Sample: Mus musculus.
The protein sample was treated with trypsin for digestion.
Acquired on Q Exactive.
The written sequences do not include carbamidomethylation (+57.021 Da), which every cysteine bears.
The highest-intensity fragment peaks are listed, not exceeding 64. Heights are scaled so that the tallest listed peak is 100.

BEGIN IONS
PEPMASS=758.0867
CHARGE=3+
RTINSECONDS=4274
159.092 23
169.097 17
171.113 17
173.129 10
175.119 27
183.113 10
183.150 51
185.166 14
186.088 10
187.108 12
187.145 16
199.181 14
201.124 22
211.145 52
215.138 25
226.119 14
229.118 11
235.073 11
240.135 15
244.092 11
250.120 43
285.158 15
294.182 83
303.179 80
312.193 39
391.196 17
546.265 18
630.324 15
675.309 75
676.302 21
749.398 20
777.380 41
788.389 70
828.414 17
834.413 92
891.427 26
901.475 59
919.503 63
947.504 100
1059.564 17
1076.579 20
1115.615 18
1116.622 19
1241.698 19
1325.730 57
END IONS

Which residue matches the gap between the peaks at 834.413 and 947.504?
It works out to 113.091, which fits leucine or isoleucine (L/I) (residue mass 113.084).

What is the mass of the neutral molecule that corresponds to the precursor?
It comes to 2271.238 Da, via (m/z − 1.00728) × 3.

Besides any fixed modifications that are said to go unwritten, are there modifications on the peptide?
None to report.

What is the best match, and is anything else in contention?
TRDSGLFGIPLTILLEQDQR
Confidence: firm, 99%
Competing matches: none close

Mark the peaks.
{"y1+": 175.119, "y2+": 303.179, "y4+": 546.265, "y5+": 675.309, "y6+": 788.389, "y7+": 901.475, "y9+": 1115.615, "b6+": 630.324, "b8+": 834.413, "b9+": 947.504, "b5-H2O++": 250.120, "b17-NH3++": 919.503, "int. GL": 171.113, "int. IP-CO": 183.150, "int. LT-CO": 187.145, "int. IP": 211.145, "int. LT": 215.138, "int. QD": 244.092, "int. PLT-H2O": 294.182, "int. PLT": 312.193, "y9+ isotope": 1116.622}